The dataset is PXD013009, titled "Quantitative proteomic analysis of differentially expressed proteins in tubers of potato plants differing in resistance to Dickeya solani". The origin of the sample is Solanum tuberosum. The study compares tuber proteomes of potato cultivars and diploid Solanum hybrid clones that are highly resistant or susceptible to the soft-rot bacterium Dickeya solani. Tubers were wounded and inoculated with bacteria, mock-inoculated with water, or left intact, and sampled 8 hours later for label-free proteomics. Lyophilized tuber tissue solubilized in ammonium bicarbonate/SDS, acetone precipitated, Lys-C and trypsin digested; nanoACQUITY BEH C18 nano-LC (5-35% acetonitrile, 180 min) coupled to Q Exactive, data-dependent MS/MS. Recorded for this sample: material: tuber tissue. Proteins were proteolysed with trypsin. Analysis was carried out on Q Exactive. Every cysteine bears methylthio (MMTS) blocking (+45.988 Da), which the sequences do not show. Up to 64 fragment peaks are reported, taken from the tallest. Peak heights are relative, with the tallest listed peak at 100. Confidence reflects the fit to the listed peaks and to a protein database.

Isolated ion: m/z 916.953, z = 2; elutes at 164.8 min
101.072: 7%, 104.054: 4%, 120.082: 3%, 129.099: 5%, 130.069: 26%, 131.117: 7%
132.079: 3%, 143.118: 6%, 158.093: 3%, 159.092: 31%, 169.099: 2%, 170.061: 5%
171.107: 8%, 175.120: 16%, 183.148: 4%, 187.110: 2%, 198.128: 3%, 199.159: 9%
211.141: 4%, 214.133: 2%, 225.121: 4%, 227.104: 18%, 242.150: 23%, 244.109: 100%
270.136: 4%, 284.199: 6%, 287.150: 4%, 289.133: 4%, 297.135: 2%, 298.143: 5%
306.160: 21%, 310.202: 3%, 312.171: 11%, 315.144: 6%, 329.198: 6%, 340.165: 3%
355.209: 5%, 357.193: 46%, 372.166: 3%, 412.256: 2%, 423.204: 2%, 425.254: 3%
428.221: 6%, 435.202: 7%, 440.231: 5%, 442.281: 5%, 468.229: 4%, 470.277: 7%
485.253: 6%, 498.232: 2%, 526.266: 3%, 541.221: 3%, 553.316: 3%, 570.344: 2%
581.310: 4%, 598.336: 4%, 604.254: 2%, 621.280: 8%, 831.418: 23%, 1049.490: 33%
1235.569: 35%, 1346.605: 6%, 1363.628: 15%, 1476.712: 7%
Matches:
1) WGILQWMSPLWEMR (confidence 0.50)
2) WGILQWMSPIWEMR (confidence 0.50)
Neutral mass: 1831.891 Da
Fragment matches, taking the likeliest candidate:
ion	m/z
y1	175.12
y2	306.16
y3	435.20
y4	621.28
y6	831.42
y8	1049.49
y9	1235.57
y10	1363.63
y11	1476.71
b2	244.11
b3	357.19
b4	470.28
b5	598.34
y1-NH3	158.09
y2-NH3	289.13
y4-NH3	604.25
y10-NH3	1346.61
b5-NH3	581.31
a3	329.20
a4	442.28
int LQ	242.15
int GIL	284.20
int QW-CO	287.15
int QW	315.14
int GILQ	412.26
int PLWE	526.27
immonium Q	101.07
immonium M	104.05
immonium W	159.09